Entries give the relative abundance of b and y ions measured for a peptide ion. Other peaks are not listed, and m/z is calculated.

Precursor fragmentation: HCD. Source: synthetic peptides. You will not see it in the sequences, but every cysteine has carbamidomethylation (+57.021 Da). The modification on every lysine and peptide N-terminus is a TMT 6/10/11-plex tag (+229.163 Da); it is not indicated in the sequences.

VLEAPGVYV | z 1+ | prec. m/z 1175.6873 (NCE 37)
281.150   4 (y_2); 329.239   55 (b_1); 442.323   39 (b_2);
534.292   4 (y_5); 571.365   100 (b_3); 642.402   32 (b_4);
739.455   3 (b_5); 796.477   11 (b_6); 895.545   3 (b_7)

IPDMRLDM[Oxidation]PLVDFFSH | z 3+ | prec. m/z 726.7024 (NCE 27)
156.077   80 (y_1); 243.109   50 (y_2); 343.254   20 (b_1);
535.797   50 (b_7²⁺); 537.246   20 (y_4); 555.334   90 (b_3);
763.917   10 (b_11²⁺); 812.387   100 (y_13²⁺); 821.431   50 (b_12²⁺);
894.965   20 (b_13²⁺); 968.499   30 (b_14²⁺); 1012.015   50 (b_15²⁺)

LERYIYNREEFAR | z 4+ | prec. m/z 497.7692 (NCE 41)
175.119   100 (y_1); 197.116   2 (y_3²⁺); 246.156   30 (y_2);
314.703   62 (b_3²⁺); 343.254   42 (b_1); 393.224   64 (y_3);
396.234   22 (b_4²⁺); 404.209   8 (y_6²⁺); 446.589   11 (b_8³⁺);
452.776   38 (b_5²⁺); 461.230   19 (y_7²⁺); 472.297   40 (b_2);
489.603   9 (b_9³⁺); 506.260   22 (y_11³⁺); 522.267   41 (y_4);
532.617   39 (b_10³⁺); 534.308   20 (b_6²⁺); 542.762   77 (y_8²⁺);
549.274   8 (y_12³⁺); 581.640   11 (b_11³⁺); 591.329   28 (b_7²⁺);
599.304   42 (y_9²⁺); 605.319   16 (b_12³⁺); 651.310   29 (y_5);
680.836   27 (y_10²⁺); 798.423   1 (b_10²⁺); 807.411   2 (y_6)

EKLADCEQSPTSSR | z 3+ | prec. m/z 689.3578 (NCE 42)
175.119   52 (y_1); 262.151   13 (y_2); 274.145   5 (y_5²⁺);
349.183   12 (y_3); 358.739   30 (b_2²⁺); 359.213   26 (b_1);
415.281   24 (b_3²⁺); 450.231   8 (y_4); 450.800   22 (b_4²⁺);
508.313   100 (b_5²⁺); 547.283   35 (y_5); 588.328   18 (b_6²⁺);
634.315   22 (y_6); 652.850   28 (b_7²⁺); 716.879   20 (b_8²⁺);
760.395   8 (b_9²⁺); 762.374   15 (y_7); 829.555   2 (b_3);
854.430   5 (y_13²⁺); 891.417   5 (y_8); 900.592   2 (b_4);
946.477   6 (b_13²⁺); 1015.619   5 (b_5); 1051.447   25 (y_9);
1166.474   6 (y_10); 1237.511   6 (y_11); 1304.692   1 (b_7);
1350.595   2 (y_12)

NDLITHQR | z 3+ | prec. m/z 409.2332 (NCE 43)
175.119   14 (y_1); 220.622   5 (y_3²⁺); 271.146   1 (y_4²⁺);
303.178   10 (y_2); 344.213   16 (b_1); 440.236   9 (y_3);
459.240   100 (b_2); 541.284   13 (y_4); 572.324   12 (b_3);
654.368   2 (y_5)

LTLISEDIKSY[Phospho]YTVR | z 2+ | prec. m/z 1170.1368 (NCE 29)
175.119   54 (y_1); 274.187   11 (y_2); 343.254   39 (b_1);
375.235   14 (y_3); 444.302   33 (b_2); 538.298   11 (y_4);
557.386   57 (b_3); 670.470   94 (b_4); 757.502   19 (b_5);
781.328   8 (y_5); 835.405   10 (y_11²⁺); 868.360   32 (y_6);
886.545   27 (b_6); 891.947   11 (y_12²⁺); 948.490   10 (y_13²⁺);
999.013   24 (y_14²⁺); 1001.572   100 (b_7); 1083.081   16 (b_14²⁺);
1114.656   13 (b_8); 1225.618   16 (y_7); 1338.702   50 (y_8);
1453.729   11 (y_9); 1471.914   8 (b_9); 1669.804   9 (y_11)

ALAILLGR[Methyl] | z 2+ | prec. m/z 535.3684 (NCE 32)
189.135   100 (y_1); 246.156   10 (y_2); 301.207   97 (b_1);
359.240   10 (y_3); 414.291   52 (b_2); 472.324   20 (y_4);
485.328   58 (b_3); 585.408   20 (y_5); 598.413   81 (b_4);
656.445   32 (y_6); 711.497   56 (b_5); 769.529   19 (y_7);
824.581   15 (b_6); 881.602   10 (b_7)

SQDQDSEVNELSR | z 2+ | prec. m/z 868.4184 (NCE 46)
175.119   89 (y_1); 262.151   24 (y_2); 317.202   47 (b_1);
375.235   41 (y_3); 445.261   35 (b_2); 504.278   12 (y_4);
560.288   100 (b_3); 618.321   10 (y_5); 688.346   20 (b_4);
717.389   26 (y_6); 803.373   71 (b_5); 846.432   6 (y_7);
890.405   29 (b_6); 933.464   46 (y_8); 1019.448   48 (b_7);
1048.491   5 (y_9); 1118.516   7 (b_8); 1176.549   11 (y_10);
1232.559   5 (b_9); 1291.576   2 (y_11); 1561.718   3 (b_12)

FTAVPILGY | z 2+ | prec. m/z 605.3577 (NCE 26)
182.081   14 (y_1); 239.103   15 (y_2); 352.187   14 (y_3);
549.323   13 (b_3); 562.324   15 (y_5); 648.392   100 (b_4);
745.445   3 (b_5); 858.529   90 (b_6); 971.613   17 (b_7);
1028.634   8 (b_8)

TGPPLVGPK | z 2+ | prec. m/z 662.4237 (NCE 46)
331.218   62 (b_1); 376.276   44 (y_1); 388.239   81 (b_2);
468.808   2 (y_7²⁺); 473.328   61 (y_2); 485.292   32 (b_3);
530.350   100 (y_3); 582.345   5 (b_4); 629.418   35 (y_4);
695.429   40 (b_5); 742.502   8 (y_5); 794.497   11 (b_6);
839.555   15 (y_6); 851.519   6 (b_7); 936.608   9 (y_7);
993.629   4 (y_8)

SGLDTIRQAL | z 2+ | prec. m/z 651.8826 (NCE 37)
132.102   11 (y_1); 203.139   7 (y_2); 317.202   16 (b_1);
331.198   3 (y_3); 374.224   13 (b_2); 408.732   3 (y_7²⁺);
465.274   2 (y_8²⁺); 486.787   53 (b_7²⁺); 487.299   37 (y_4);
550.817   15 (b_8²⁺); 586.335   15 (b_9²⁺); 600.383   7 (y_5);
602.335   100 (b_4); 701.430   73 (y_6); 703.382   62 (b_5);
816.466   30 (b_6); 929.541   4 (y_8); 972.568   2 (b_7);
986.563   13 (y_9)